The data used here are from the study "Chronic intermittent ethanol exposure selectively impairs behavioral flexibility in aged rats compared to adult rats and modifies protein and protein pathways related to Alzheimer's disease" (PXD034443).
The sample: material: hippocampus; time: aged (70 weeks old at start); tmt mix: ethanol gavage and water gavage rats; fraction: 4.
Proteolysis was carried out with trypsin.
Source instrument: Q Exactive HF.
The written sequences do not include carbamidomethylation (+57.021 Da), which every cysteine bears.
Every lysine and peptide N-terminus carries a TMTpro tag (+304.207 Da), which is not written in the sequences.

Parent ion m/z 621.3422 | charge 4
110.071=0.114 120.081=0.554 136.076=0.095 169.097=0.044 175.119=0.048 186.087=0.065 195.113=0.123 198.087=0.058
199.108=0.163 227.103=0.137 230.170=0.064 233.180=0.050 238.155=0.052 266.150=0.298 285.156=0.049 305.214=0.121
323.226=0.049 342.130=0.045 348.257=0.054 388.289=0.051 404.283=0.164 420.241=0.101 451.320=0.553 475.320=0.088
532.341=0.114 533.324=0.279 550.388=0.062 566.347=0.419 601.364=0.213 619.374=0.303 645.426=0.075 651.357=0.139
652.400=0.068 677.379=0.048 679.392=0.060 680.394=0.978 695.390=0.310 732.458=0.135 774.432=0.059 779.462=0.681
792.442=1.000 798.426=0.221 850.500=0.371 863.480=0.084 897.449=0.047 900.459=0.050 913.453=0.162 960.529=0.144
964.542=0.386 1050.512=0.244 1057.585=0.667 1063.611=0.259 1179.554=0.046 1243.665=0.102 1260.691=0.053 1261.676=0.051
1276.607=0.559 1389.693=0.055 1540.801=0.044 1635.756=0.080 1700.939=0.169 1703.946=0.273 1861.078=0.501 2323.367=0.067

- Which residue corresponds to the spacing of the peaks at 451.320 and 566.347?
  For a gap of 115.027, the match is aspartate (D), with residue mass 115.027.

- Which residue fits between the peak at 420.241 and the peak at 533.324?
  A residue mass of 113.084, that of leucine or isoleucine (L/I), matches the observed gap of 113.083.

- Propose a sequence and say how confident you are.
  DLFVANVQSFPPAPEDK, almost certain

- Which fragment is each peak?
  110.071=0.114 [none] 120.081=0.554 [imm(F)] 136.076=0.095 [none] 169.097=0.044 [PA internal] 175.119=0.048 [none] 186.087=0.065 [AN internal] 195.113=0.123 [PP internal] 198.087=0.058 [none]
199.108=0.163 [PE-CO internal] 227.103=0.137 [PE internal] 230.170=0.064 [none] 233.180=0.050 [none] 238.155=0.052 [none] 266.150=0.298 [PPA internal] 285.156=0.049 [VAN internal] 305.214=0.121 [intact tag]
323.226=0.049 [none] 342.130=0.045 [PED internal] 348.257=0.054 [none] 388.289=0.051 [none] 404.283=0.164 [none] 420.241=0.101 [b1] 451.320=0.553 [y1] 475.320=0.088 [none]
532.341=0.114 [none] 533.324=0.279 [b2] 550.388=0.062 [none] 566.347=0.419 [y2] 601.364=0.213 [none] 619.374=0.303 [none] 645.426=0.075 [none] 651.357=0.139 [none]
652.400=0.068 [a3] 677.379=0.048 [y3-H2O] 679.392=0.060 [none] 680.394=0.978 [b3] 695.390=0.310 [y3] 732.458=0.135 [none] 774.432=0.059 [y4-H2O] 779.462=0.681 [b4]
792.442=1.000 [y4] 798.426=0.221 [none] 850.500=0.371 [b5] 863.480=0.084 [y5] 897.449=0.047 [none] 900.459=0.050 [none] 913.453=0.162 [none] 960.529=0.144 [y6]
964.542=0.386 [b6] 1050.512=0.244 [none] 1057.585=0.667 [y7] 1063.611=0.259 [b7] 1179.554=0.046 [none] 1243.665=0.102 [none] 1260.691=0.053 [b9-H2O] 1261.676=0.051 [b9-NH3]
1276.607=0.559 [none] 1389.693=0.055 [none] 1540.801=0.044 [none] 1635.756=0.080 [none] 1700.939=0.169 [none] 1703.946=0.273 [none] 1861.078=0.501 [none] 2323.367=0.067 [none]

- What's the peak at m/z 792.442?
  It is y4 at m/z 792.442: the last 4 residues (PEDK), charge 1+.